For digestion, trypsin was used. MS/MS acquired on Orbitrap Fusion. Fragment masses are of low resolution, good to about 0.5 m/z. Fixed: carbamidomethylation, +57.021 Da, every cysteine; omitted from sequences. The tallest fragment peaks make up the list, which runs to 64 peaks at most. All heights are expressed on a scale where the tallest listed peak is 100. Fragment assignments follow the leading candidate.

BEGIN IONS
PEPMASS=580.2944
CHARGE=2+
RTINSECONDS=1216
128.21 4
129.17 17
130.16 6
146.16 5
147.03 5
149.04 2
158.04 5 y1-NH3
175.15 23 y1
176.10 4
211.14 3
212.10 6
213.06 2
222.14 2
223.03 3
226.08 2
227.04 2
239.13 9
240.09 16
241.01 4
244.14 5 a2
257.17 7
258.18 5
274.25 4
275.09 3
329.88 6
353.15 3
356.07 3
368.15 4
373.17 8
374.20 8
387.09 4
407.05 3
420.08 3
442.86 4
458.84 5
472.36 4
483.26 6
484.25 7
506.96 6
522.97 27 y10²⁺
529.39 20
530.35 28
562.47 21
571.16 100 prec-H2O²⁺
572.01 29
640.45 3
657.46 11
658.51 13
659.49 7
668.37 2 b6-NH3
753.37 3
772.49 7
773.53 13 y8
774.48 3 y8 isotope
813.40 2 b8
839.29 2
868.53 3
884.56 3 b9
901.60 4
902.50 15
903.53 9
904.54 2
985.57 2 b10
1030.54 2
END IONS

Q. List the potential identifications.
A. DRDGQLAGATR, 0.98

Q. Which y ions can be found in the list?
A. y1, y8 and y10.